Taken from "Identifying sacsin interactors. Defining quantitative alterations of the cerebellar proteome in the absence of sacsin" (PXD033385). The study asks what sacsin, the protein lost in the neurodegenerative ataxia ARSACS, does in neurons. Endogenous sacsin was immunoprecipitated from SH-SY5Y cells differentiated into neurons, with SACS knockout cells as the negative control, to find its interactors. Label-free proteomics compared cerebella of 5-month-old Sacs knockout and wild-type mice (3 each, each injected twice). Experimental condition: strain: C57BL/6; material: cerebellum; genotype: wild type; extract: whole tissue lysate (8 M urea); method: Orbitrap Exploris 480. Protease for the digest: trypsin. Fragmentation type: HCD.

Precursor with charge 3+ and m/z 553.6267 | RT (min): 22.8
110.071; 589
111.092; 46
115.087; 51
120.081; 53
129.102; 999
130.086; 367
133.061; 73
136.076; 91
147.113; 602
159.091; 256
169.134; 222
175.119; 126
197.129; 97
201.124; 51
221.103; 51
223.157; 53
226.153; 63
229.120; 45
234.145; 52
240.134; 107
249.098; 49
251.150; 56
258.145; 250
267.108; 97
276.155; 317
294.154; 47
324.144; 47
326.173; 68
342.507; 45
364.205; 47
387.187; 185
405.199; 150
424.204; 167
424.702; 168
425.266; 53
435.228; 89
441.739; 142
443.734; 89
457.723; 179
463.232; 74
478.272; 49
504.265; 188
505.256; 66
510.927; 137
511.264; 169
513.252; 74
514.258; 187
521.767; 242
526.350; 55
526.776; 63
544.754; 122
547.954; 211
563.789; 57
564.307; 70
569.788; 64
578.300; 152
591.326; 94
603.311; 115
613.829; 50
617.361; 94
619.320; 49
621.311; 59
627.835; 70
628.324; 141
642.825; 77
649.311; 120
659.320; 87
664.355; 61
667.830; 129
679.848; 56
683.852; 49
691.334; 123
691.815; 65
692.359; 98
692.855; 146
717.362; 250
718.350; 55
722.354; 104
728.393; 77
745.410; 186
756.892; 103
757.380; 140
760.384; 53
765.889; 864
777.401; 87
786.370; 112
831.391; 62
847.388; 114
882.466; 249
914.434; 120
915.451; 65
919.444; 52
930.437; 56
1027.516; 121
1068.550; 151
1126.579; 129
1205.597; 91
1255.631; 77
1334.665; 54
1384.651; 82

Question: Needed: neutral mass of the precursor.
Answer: It is 1657.858 Da, since (m/z − 1.00728) × 3 gives that value.

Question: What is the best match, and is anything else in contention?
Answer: KPVEHWHQLVEEK
Match confidence: 99%

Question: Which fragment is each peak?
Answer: 129.10 (y1-H2O); 765.89 (y12^2+); 147.11 (y1); 110.07 (Imm-H); 130.09 (y1-NH3); 276.16 (y2); 159.09 (Imm-W); 258.15 (y2-H2O); 717.36 (y11^2+); 882.47 (y7); 521.77 (b8^2+); 169.13 (internal PV-CO); 547.95 (precursor-NH3^3+); 504.27 (y4); 745.41 (y6); 387.19 (y3-H2O); 511.26 (y12^3+ iso1); 578.30 (b9^2+); 1068.55 (y8); 405.20 (y3); 692.86 (b11^2+ iso1); 441.74 (y7^2+); 757.38 (y12-NH3^2+); 510.93 (y12^3+); 667.83 (y10^2+); 649.31 (internal PVEHW); 603.31 (y9^2+); 786.37 (internal PVEHWH); 756.89 (b12^2+); 692.36 (b11^2+); 197.13 (internal PV); 267.11 (internal EH); 591.33 (b5); 617.36 (y5); 1205.60 (y9); 777.40 (b6); 659.32 (y10-NH3^2+); 728.39 (y6-NH3); 463.23 (internal PVEH); 513.25 (b8-NH3^2+); 627.84 (b10^2+); 326.17 (internal PVE); 569.79 (b9-NH3^2+); 226.15 (b2); 1334.67 (y10); 760.38 (b6-NH3); 201.12 (internal VE-CO); 619.32 (b10-NH3^2+); 683.85 (b11-NH3^2+); 249.10 (internal EH-H2O); 364.21 (y6-H2O^2+); 324.14 (internal HW); 229.12 (internal VE)